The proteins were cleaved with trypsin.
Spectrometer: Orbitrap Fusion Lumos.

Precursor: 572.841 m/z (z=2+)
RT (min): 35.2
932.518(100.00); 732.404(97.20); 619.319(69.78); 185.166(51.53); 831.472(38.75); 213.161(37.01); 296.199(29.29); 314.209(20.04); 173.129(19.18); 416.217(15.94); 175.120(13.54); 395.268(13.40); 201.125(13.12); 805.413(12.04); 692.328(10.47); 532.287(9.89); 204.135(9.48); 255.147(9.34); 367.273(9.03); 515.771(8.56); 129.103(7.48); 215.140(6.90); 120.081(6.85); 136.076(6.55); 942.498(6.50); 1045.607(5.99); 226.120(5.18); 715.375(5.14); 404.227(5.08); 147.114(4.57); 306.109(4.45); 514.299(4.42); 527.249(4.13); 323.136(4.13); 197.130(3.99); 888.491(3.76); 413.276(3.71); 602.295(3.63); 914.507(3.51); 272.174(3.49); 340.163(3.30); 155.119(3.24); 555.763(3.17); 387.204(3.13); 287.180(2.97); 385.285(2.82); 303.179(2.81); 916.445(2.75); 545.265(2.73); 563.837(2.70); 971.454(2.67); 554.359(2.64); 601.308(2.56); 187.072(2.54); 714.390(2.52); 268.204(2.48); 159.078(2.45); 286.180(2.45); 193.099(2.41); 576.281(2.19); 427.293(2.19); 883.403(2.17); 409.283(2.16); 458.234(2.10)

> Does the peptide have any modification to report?
No, nothing to report.

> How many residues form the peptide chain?
Its length is 10 residues.

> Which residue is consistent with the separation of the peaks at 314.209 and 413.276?
The step is 99.067; valine (V) has residue mass 99.068 and matches it.

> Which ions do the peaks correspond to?
m/z 175.120: y1 +R
m/z 303.179: y2 +Q
m/z 404.227: y3 +T
m/z 532.287: y4 +Q
m/z 619.319: y5 +S
m/z 732.404: y6 +I
m/z 831.472: y7 +V
m/z 932.518: y8 +T
m/z 1045.607: y9 +L
m/z 213.161: b2 +VL
m/z 314.209: b3 +T
m/z 413.276: b4 +V
m/z 387.204: y3-NH3
m/z 601.308: y5-H2O
m/z 602.295: y5-NH3
m/z 714.390: y6-H2O
m/z 715.375: y6-NH3
m/z 914.507: y8-H2O
m/z 514.299: y9-H2O++
m/z 296.199: b3-H2O
m/z 395.268: b4-H2O
m/z 185.166: a2
m/z 385.285: a4
m/z 563.837: parent-H2O++
m/z 173.129: internal TV-CO
m/z 197.130: internal LT-H2O
m/z 201.125: internal TV
m/z 215.140: internal LT
m/z 427.293: internal LTVI

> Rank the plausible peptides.
VLTVISQTQR
Est. probability: 0.99
Other contenders: none

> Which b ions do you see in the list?
b2, b3 and b4.